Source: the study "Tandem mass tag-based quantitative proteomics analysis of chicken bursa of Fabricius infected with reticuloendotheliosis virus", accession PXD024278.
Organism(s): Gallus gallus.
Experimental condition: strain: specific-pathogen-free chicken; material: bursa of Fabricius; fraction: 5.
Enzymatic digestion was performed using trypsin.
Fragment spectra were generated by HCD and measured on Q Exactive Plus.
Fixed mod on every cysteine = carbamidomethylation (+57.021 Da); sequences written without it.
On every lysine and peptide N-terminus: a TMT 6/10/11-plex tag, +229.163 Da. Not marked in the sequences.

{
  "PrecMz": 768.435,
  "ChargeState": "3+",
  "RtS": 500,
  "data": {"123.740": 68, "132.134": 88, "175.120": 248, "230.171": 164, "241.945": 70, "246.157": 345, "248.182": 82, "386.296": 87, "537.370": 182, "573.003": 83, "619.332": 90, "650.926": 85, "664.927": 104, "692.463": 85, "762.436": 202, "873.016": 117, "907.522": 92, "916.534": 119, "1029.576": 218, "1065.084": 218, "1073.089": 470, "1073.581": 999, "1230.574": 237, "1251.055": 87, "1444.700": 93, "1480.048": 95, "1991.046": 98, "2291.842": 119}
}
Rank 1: KKEPASSSQNSPEAR
Certainty: probable
Mods: only the fixed ones | Monoisotopic mass: 2302.2850 Da | Intensity explained: 41% | Backbone bonds with an ion: 6 of 14 | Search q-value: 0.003 | Precursor neutral mass: 2302.283 Da | Order not fixed by the main ion series: K1-E3, P4-S6, S7-N10, P12-E13
Fragment ions:
y1 +R: 175.120
y2 +A: 246.157
y12: 1230.574
b3^2 +KKE: 537.370
b6^2 +PAS: 664.927
b10^2: 873.016
b11^2 +S: 916.534
b13^2 +PE: 1029.576
b11-18^2: 907.522
p-18^3: 762.436
tag ion: 230.171